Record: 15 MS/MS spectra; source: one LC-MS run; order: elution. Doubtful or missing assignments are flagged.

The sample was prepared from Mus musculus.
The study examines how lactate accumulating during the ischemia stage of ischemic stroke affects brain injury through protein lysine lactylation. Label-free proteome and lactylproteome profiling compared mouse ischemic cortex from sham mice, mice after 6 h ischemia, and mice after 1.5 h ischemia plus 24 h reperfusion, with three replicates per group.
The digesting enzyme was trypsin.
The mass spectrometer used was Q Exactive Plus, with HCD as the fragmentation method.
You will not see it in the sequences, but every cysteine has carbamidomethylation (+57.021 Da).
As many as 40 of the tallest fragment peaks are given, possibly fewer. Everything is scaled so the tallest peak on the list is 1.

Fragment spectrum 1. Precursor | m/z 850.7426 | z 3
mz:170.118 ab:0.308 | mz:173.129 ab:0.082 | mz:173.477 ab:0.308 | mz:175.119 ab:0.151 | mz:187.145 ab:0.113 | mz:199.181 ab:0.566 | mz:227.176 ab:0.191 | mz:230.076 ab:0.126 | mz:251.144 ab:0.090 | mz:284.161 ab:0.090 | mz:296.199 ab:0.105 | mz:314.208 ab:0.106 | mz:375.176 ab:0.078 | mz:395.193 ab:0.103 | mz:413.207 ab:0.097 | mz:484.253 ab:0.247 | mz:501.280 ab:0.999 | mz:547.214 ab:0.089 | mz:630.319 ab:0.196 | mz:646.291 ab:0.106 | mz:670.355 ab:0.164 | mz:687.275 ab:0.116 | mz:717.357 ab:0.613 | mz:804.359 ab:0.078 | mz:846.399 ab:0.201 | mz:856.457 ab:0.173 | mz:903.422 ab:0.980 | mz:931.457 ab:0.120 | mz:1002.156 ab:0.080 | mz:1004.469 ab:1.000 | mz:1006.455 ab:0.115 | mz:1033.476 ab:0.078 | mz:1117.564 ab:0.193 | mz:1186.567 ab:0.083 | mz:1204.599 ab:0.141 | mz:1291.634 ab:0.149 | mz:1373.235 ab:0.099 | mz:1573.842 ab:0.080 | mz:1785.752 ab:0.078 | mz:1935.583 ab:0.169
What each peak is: y1 at 175.119 | y4 at 501.280 | y4++ at 251.144 | y5 at 630.319 | y6 at 717.357 | y7 at 846.399 | y8 at 903.422 | y9 at 1004.469 | y10 at 1117.564 | y11 at 1204.599 | y12 at 1291.634 | b2 at 227.176 | b3 at 314.208 | b8 at 931.457 | y4-NH3 at 484.253 | y11-H2O at 1186.567 | b3-H2O at 296.199 | a2 at 199.181 | internal-DN at 230.076
Top hit: IISAN(deam)GCK(hib)VDNSSLTGESEPQTR [fairly high]

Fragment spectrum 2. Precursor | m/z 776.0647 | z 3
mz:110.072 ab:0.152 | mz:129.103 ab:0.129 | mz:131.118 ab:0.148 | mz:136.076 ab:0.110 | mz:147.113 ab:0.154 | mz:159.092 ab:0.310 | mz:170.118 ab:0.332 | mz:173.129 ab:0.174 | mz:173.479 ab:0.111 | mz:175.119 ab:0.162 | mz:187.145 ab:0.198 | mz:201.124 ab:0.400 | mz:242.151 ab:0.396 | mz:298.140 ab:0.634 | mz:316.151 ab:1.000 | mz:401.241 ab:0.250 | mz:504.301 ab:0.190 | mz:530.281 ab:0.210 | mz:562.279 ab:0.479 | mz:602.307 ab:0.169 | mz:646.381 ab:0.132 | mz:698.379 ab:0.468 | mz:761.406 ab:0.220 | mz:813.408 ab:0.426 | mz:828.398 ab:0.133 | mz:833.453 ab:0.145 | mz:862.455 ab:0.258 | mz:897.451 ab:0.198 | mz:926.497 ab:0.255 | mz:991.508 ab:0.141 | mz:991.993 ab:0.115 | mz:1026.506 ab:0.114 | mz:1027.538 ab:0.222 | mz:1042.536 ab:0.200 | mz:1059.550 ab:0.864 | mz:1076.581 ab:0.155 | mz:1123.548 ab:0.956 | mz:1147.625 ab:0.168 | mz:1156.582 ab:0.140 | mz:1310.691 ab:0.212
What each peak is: y1 at 175.119 | y4 at 504.301 | y6 at 698.379 | y7 at 813.408 | y8 at 926.497 | y9 at 1027.538 | y10 at 1156.582 | y16++ at 991.508 | b5 at 602.307 | b7 at 828.398 | b8 at 1042.536 | immonium H at 110.072 | immonium W at 159.092
Top hit: ASWTRPEK(hib)QETLDGHMVVR [fairly high]

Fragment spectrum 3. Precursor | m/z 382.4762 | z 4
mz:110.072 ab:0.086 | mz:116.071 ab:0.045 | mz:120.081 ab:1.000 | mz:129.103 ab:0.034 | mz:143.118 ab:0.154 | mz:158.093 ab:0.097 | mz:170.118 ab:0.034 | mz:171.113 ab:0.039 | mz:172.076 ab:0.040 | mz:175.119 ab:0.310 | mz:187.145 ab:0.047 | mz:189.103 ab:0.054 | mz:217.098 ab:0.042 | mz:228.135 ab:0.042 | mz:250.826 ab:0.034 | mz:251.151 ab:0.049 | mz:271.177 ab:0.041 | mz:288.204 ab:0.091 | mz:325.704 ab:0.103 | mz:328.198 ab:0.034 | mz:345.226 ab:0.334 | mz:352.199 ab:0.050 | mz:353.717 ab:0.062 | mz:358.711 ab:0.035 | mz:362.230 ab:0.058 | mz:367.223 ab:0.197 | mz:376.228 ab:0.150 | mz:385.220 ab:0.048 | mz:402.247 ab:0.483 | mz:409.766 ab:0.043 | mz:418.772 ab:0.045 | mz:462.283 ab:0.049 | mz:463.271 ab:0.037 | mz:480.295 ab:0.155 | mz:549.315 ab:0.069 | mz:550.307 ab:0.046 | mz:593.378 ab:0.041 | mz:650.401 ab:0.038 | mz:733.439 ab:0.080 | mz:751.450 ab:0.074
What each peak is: y1 at 175.119 | y2 at 288.204 | y3 at 345.226 | y4 at 402.247 | y5 at 549.315 | b3 at 480.295 | b4 at 593.378 | b5 at 650.401 | b5++ at 325.704 | b6 at 751.450 | b6++ at 376.228 | b6+++ at 251.151 | y1-NH3 at 158.093 | y2-NH3 at 271.177 | y3-NH3 at 328.198 | y4-NH3 at 385.220 | b3-H2O at 462.283 | b3-NH3 at 463.271 | b6-H2O at 733.439 | b6-H2O++ at 367.223 | internal-LG-CO at 143.118 | internal-LG at 171.113 | internal-LN at 228.135 | internal-K(hib)H at 352.199 | immonium H at 110.072 | immonium F at 120.081
Top hit: KK(hib)HLGTLNFGGIR [medium]; K(hib)KHLGTLNFGGIR [very low]
The site of the modification is ambiguous.

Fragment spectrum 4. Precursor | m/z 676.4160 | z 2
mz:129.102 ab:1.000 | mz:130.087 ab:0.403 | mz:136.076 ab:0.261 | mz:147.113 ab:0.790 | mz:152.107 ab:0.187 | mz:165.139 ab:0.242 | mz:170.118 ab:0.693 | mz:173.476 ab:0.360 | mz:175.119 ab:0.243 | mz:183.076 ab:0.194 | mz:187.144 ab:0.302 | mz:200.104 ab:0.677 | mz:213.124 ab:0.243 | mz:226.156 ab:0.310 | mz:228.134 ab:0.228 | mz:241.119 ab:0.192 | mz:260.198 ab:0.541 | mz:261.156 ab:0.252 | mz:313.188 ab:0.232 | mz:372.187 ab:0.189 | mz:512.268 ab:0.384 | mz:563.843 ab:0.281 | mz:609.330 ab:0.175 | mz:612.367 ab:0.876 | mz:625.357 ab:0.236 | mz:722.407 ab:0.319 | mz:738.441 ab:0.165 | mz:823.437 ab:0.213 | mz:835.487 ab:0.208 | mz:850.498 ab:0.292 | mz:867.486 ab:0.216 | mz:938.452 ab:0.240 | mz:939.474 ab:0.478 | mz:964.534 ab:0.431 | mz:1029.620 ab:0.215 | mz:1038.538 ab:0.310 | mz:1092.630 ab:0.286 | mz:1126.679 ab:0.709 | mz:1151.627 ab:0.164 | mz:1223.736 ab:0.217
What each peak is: y1 at 147.113 | y2 at 260.198 | y8 at 1029.620 | y9 at 1126.679 | y9++ at 563.843 | y10 at 1223.736 | y10++ at 612.367 | b2 at 226.156 | b7 at 850.498 | b9 at 1092.630 | y1-H2O at 129.102 | y1-NH3 at 130.087 | internal-PPAEK(hib) at 609.330 | internal-PAEK(hib)I at 625.357 | internal-PPAEK(hib)I at 722.407 | internal-PAEK(hib)II at 738.441
Top hit: KPPAEK(hib)IIEIK [low]

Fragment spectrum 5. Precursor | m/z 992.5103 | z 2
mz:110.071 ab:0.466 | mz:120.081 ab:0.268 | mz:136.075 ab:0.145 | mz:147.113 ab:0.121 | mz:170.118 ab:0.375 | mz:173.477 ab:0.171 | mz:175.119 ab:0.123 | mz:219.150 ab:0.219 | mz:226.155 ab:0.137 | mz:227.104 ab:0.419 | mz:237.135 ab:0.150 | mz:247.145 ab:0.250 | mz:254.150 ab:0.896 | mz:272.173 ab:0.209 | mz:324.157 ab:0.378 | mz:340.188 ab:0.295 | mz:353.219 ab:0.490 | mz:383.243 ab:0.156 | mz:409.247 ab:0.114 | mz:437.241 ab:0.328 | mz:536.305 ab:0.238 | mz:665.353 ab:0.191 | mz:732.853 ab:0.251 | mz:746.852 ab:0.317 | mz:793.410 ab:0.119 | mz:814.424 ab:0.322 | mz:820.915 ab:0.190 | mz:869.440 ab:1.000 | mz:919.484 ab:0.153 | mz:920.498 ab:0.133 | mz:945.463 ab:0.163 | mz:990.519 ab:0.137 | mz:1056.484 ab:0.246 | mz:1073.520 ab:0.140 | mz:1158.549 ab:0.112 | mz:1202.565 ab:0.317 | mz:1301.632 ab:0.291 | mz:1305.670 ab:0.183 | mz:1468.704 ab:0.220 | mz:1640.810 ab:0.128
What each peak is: y1 at 147.113 | y3 at 383.243 | y6 at 814.424 | y7 at 945.463 | y8 at 1073.520 | y9 at 1202.565 | y10 at 1301.632 | y13 at 1640.810 | y13++ at 820.915 | y14++ at 869.440 | b2 at 247.145 | a2 at 219.150 | internal-PE at 227.104 | internal-HV at 237.135 | internal-PPE at 324.157 | internal-PEI at 340.188 | internal-PPEI at 437.241 | internal-PPEIV at 536.305 | internal-PPEIVE at 665.353 | immonium H at 110.071 | immonium F at 120.081
Top hit: VFPPEIVEQMGCK(hib)HVK [fairly high]

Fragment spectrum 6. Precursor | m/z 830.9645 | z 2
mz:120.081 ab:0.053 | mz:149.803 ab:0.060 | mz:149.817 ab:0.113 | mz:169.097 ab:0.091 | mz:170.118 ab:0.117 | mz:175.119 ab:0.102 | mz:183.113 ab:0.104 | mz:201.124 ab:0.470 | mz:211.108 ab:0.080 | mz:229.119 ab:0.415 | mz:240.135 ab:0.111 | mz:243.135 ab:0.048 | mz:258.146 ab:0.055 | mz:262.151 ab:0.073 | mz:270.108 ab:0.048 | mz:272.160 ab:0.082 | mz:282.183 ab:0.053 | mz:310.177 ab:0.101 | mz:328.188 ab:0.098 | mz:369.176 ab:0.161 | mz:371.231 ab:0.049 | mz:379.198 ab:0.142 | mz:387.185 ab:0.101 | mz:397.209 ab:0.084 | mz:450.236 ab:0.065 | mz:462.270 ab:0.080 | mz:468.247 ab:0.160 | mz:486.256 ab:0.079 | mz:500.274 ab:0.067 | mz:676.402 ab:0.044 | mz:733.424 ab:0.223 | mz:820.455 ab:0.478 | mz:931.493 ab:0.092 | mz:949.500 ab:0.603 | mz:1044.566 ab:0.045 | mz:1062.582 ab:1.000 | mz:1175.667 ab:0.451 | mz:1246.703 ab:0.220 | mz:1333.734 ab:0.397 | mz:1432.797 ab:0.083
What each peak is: y1 at 175.119 | y2 at 262.151 | y4 at 462.270 | y5 at 676.402 | y6 at 733.424 | y7 at 820.455 | y8 at 949.500 | y9 at 1062.582 | y10 at 1175.667 | y11 at 1246.703 | y12 at 1333.734 | y13 at 1432.797 | b2 at 229.119 | b3 at 328.188 | b5 at 486.256 | y8-H2O at 931.493 | y9-H2O at 1044.566 | b2-H2O at 211.108 | b3-H2O at 310.177 | b4-H2O at 397.209 | b5-H2O at 468.247 | a2 at 201.124 | internal-VSA-H2O at 240.135 | internal-IE at 243.135 | internal-VSA at 258.146 | internal-GK(hib) at 272.160 | internal-VSAI at 371.231 | internal-IESG at 387.185
Top hit: EVVSAIIESGK(hib)SLSR [fairly high]

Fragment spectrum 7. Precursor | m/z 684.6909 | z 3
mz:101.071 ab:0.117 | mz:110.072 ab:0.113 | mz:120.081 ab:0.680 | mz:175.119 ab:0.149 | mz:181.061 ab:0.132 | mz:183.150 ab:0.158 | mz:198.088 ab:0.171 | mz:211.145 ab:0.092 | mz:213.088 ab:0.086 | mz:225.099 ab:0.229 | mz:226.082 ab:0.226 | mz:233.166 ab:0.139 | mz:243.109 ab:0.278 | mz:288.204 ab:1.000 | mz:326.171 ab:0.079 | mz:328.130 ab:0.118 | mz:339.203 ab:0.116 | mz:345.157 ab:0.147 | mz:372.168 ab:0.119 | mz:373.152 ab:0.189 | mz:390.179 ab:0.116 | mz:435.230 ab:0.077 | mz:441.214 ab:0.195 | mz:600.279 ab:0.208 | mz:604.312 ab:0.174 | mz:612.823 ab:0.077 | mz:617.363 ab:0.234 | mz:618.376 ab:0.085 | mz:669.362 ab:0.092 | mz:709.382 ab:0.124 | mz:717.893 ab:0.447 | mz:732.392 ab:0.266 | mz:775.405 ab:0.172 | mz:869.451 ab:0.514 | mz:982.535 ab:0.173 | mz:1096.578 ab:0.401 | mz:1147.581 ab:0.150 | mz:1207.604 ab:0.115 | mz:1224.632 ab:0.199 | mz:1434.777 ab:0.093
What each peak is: y1 at 175.119 | y2 at 288.204 | y4 at 617.363 | y5 at 732.392 | y6 at 869.451 | y6++ at 435.230 | y7 at 982.535 | y8 at 1096.578 | y9 at 1224.632 | y9++ at 612.823 | y10++ at 669.362 | y11 at 1434.777 | y11++ at 717.893 | y12++ at 775.405 | b2 at 243.109 | b3 at 390.179 | y9-NH3 at 1207.604 | y9-NH3++ at 604.312 | y11-NH3++ at 709.382 | b2-H2O at 225.099 | b2-NH3 at 226.082 | b3-H2O at 372.168 | b3-NH3 at 373.152 | b5-H2O at 600.279 | a1 at 101.071 | internal-PL-CO at 183.150 | internal-PL at 211.145 | internal-DP at 213.088 | internal-IDP at 326.171 | internal-PLQ at 339.203 | immonium H at 110.072 | immonium F at 120.081
Top hit: QNFIDPLQNLHDK(hib)DLR [fairly high]

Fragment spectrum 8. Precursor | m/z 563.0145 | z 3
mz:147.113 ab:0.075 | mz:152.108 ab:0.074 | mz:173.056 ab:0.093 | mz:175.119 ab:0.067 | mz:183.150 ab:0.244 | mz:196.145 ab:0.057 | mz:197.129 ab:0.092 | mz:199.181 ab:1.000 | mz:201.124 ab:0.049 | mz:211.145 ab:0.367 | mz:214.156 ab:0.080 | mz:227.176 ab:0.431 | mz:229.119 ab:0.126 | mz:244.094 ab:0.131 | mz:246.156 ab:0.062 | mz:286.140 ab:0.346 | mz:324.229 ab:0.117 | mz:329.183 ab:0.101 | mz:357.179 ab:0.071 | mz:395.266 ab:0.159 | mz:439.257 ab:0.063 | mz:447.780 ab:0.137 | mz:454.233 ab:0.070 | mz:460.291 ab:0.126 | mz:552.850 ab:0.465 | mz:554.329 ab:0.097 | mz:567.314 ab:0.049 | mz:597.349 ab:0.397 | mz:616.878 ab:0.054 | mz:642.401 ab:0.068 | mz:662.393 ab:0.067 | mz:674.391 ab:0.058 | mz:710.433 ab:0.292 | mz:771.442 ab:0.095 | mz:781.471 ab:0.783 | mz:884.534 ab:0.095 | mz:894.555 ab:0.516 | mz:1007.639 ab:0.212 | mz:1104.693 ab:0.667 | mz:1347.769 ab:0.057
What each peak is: y1 at 175.119 | y2 at 246.156 | y3 at 460.291 | y4 at 597.349 | y5 at 710.433 | y6 at 781.471 | y7 at 894.555 | y7++ at 447.780 | y8 at 1007.639 | y9 at 1104.693 | y9++ at 552.850 | y11++ at 616.878 | y12 at 1347.769 | y12++ at 674.391 | b2 at 227.176 | b7-H2O at 662.393 | a2 at 199.181 | internal-DG at 173.056 | internal-PL-CO at 183.150 | internal-LD-CO at 201.124 | internal-PL at 211.145 | internal-LD at 229.119 | internal-DGA at 244.094 | internal-LDG at 286.140 | internal-PLI at 324.229 | internal-LDGA at 357.179 | internal-APLI at 395.266
Top hit: LLLDGAPLIAIHK(hib)AR [fairly high]

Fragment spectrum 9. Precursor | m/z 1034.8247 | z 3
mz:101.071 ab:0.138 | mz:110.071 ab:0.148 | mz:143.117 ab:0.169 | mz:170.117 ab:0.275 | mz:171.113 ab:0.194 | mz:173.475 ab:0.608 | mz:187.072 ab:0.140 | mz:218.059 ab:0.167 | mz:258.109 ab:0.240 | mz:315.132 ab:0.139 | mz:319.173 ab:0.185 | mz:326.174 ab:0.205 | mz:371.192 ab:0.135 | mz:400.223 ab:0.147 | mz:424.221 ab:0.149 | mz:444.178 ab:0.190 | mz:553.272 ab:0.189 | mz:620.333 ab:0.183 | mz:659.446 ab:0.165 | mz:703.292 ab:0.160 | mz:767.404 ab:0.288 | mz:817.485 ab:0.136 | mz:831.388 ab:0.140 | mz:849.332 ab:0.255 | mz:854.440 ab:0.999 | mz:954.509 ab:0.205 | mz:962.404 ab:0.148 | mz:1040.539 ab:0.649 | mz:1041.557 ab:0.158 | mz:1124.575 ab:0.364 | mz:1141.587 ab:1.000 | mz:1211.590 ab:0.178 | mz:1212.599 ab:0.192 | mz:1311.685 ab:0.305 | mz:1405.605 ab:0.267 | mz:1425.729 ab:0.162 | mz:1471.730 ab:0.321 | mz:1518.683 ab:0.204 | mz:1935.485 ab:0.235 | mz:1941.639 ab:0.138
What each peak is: y3 at 319.173 | y5 at 620.333 | y6 at 767.404 | y7 at 854.440 | y9 at 1040.539 | y10 at 1141.587 | y12 at 1311.685 | y13 at 1471.730 | b2 at 187.072 | b3 at 315.132 | b4 at 444.178 | b12++ at 703.292 | y10-NH3 at 1124.575 | internal-GI-CO at 143.117 | internal-GI at 171.113 | internal-CG at 218.059 | internal-QE at 258.109 | internal-QEL at 371.192 | immonium Q at 101.071 | immonium H at 110.071
Top hit: ADQELMTYSHDNIICGITSVSFSK(hib)SGR [low]

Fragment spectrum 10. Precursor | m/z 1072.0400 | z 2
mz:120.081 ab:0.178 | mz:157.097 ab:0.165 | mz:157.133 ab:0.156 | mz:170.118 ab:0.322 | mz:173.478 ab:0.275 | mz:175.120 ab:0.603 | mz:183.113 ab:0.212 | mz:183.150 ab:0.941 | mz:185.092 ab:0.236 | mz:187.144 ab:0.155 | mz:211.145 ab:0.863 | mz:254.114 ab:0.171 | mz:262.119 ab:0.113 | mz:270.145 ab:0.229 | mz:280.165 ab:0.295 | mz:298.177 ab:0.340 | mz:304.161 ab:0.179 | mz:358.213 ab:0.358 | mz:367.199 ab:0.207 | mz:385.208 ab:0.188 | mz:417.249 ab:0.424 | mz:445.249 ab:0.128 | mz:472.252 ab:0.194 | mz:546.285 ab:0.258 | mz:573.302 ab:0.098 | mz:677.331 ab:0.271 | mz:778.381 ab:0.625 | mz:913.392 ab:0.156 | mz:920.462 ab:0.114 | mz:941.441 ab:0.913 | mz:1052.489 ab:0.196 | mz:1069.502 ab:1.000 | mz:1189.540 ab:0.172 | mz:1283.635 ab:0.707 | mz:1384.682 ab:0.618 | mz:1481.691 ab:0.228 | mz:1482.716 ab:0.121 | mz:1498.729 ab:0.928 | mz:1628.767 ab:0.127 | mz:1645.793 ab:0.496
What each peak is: y1 at 175.120 | y2 at 304.161 | y3 at 417.249 | y4 at 546.285 | y5 at 677.331 | y6 at 778.381 | y7 at 941.441 | y8 at 1069.502 | y9 at 1283.635 | y10 at 1384.682 | y11 at 1498.729 | y12 at 1645.793 | b4 at 385.208 | b15++ at 920.462 | y11-NH3 at 1481.691 | y12-NH3 at 1628.767 | b2-H2O at 183.113 | b3-H2O at 270.145 | b4-H2O at 367.199 | internal-SP-CO at 157.097 | internal-PL-CO at 183.150 | internal-SP at 185.092 | internal-PL at 211.145 | internal-FN at 262.119 | internal-SPL-H2O at 280.165 | internal-SPL at 298.177 | internal-PLF at 358.213 | internal-SPLF at 445.249 | internal-PLFNT at 573.302 | immonium F at 120.081
Top hit: ISSPLFNTK(hib)QYTMELER [fairly high]

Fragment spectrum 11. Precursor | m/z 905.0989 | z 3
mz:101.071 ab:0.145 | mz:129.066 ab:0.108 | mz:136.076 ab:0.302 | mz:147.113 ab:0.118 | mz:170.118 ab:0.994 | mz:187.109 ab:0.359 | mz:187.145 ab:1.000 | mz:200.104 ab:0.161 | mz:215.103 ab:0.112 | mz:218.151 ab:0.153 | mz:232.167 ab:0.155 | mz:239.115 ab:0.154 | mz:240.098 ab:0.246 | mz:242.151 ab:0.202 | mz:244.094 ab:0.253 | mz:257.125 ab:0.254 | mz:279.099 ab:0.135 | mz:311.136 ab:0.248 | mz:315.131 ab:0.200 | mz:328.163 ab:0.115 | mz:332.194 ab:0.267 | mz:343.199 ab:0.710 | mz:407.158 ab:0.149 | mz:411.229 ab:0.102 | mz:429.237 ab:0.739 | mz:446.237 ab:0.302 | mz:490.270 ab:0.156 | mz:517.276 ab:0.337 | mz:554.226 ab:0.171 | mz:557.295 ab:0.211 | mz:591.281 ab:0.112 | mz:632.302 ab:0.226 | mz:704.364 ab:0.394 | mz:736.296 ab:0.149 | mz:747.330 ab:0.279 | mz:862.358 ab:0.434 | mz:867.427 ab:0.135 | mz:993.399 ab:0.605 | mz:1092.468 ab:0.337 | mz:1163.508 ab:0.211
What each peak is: y1 at 147.113 | y2 at 218.151 | y3 at 332.194 | y4 at 446.237 | y5 at 517.276 | y6 at 632.302 | y7 at 747.330 | y8 at 862.358 | y9 at 993.399 | y10 at 1092.468 | y11 at 1163.508 | b2 at 215.103 | b3 at 429.237 | b4 at 557.295 | b5 at 704.364 | b6 at 867.427 | b9++ at 591.281 | b3-H2O at 411.229 | a2 at 187.109 | internal-QA at 200.104 | internal-LQ at 242.151 | internal-DQ at 244.094 | internal-QQ at 257.125 | internal-YD at 279.099 | internal-DQA at 315.131 | internal-QQA at 328.163 | internal-K(hib)Q at 343.199 | internal-YDQ at 407.158 | internal-K(hib)QF at 490.270 | internal-QFYD at 554.226 | immonium Q at 101.071 | immonium Y at 136.076
Top hit: DVK(hib)QFYDQALQQAVMDDDANNAK [fairly high]

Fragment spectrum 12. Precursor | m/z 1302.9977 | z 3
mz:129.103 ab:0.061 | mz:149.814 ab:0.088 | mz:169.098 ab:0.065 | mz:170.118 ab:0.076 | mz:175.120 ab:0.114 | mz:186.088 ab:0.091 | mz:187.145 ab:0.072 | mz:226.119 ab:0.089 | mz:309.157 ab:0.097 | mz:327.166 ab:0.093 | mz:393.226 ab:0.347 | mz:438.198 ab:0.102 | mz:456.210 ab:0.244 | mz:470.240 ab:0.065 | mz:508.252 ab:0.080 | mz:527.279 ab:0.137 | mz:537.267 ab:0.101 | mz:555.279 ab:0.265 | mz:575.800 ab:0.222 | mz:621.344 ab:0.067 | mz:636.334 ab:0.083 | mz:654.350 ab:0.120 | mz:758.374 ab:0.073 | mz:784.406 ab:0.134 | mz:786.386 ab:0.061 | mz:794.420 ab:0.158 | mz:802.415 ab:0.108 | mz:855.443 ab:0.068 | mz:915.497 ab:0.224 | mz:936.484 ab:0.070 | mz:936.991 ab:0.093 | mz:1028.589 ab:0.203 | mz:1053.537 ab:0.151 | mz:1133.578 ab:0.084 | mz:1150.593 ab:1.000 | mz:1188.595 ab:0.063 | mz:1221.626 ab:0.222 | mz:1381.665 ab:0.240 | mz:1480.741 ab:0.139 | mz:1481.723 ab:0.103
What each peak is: y1 at 175.120 | y3 at 393.226 | y4 at 508.252 | y5 at 621.344 | y6 at 784.406 | y7 at 855.443 | y9 at 1053.537 | y9++ at 527.279 | y10 at 1150.593 | y10++ at 575.800 | y11 at 1221.626 | y12 at 1381.665 | y13 at 1480.741 | b6 at 802.415 | b7 at 915.497 | b8 at 1028.589 | b9 at 1188.595 | b13++ at 794.420 | b16++ at 936.484 | y8-NH3++ at 470.240 | y10-NH3 at 1133.578 | b10-H2O++ at 636.334 | internal-PA at 169.098 | internal-NA at 186.088 | internal-PAG at 226.119 | internal-PAGT at 327.166 | internal-PAGTE at 456.210 | internal-PAGTEV at 555.279 | b16++ isotope at 936.991
Top hit: KK(hib)CLGELICTLNAANVPAGTEVVCAPPTAYIDFAR via the M+1 peak [medium]

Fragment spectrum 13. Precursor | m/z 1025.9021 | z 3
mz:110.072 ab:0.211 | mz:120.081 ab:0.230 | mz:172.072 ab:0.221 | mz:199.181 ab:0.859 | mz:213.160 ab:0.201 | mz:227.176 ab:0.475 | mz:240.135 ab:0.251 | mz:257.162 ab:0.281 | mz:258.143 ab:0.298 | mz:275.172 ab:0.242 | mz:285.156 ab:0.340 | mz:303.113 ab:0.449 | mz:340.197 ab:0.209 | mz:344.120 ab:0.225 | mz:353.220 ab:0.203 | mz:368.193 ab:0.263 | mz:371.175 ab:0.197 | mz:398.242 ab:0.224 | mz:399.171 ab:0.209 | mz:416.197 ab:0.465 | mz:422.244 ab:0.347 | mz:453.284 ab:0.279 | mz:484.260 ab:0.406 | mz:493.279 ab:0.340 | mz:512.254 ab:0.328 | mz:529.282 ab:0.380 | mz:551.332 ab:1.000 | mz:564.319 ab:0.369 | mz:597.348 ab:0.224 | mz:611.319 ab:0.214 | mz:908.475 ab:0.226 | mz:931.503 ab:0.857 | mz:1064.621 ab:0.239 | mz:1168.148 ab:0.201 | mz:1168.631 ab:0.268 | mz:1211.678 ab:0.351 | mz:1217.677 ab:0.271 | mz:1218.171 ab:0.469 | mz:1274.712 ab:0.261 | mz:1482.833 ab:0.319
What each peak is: no ion series assigned
Top hit: no peptide assigned

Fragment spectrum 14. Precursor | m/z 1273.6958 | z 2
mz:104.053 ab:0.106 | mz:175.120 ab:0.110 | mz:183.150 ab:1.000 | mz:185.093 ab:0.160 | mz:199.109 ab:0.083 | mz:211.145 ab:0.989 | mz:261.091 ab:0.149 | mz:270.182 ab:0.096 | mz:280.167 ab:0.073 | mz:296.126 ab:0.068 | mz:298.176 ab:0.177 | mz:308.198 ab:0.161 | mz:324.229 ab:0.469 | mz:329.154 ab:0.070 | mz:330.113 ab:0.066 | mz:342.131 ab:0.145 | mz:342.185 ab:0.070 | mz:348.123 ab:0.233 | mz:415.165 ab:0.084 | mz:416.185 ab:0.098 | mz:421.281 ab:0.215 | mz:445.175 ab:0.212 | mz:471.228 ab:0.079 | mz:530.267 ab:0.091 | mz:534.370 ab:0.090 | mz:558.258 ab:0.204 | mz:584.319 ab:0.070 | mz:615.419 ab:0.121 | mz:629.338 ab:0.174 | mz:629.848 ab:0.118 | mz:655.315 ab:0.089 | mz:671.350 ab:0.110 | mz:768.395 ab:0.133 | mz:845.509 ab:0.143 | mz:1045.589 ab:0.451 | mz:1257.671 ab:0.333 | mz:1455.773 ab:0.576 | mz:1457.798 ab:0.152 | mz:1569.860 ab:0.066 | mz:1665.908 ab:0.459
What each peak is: y1 at 175.120 | y4 at 615.419 | y6 at 845.509 | y8 at 1045.589 | y10 at 1257.671 | y12 at 1455.773 | y14 at 1665.908 | b2 at 261.091 | b3 at 348.123 | b4 at 445.175 | b5 at 558.258 | b6 at 655.315 | b7 at 768.395 | y11-NH3++ at 671.350 | b3-H2O at 330.113 | a5 at 530.267 | internal-PI-CO at 183.150 | internal-SP at 185.093 | internal-PT at 199.109 | internal-PI at 211.145 | internal-SPI-H2O at 280.167 | internal-SPI at 298.176 | internal-PIP at 308.198 | internal-IPI at 324.229 | internal-PIPI at 421.281 | immonium M at 104.053
Top hit: MESPIPILPLPTPDAETEK(hib)LIR [medium]

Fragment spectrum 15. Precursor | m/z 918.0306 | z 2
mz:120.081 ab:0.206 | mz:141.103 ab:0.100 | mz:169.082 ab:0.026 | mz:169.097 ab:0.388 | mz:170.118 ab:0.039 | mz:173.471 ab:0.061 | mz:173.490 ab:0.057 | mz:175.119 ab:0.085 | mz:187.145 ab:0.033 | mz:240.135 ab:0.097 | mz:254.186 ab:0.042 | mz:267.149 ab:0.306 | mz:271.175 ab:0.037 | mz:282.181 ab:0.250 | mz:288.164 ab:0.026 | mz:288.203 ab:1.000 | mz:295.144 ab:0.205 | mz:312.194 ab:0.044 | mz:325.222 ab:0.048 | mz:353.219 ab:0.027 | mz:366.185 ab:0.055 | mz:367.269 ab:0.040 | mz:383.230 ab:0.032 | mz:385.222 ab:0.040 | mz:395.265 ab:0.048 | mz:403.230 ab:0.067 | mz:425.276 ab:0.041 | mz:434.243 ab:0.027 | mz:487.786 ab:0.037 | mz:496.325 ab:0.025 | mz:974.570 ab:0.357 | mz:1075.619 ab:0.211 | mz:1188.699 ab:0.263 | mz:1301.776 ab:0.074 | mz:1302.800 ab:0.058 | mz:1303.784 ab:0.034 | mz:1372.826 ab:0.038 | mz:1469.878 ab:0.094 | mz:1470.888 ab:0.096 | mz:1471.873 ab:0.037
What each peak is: y1 at 175.119 | y2 at 288.203 | y3 at 403.230 | y7 at 974.570 | y7++ at 487.786 | y8 at 1075.619 | y9 at 1188.699 | y10 at 1301.776 | y11 at 1372.826 | y12 at 1469.878 | b2 at 295.144 | b3 at 366.185 | y2-NH3 at 271.175 | y3-H2O at 385.222 | a2 at 267.149 | internal-AP-CO at 141.103 | internal-AP at 169.097 | internal-APA at 240.135 | internal-PAI at 282.181 | internal-PK(hib) at 312.194 | internal-APAI at 353.219 | internal-PAIL at 395.265 | internal-PK(hib)L at 425.276 | immonium F at 120.081 | y12 isotope at 1470.888
Top hit: FFAPAILTPK(hib)LFDLR [fairly high]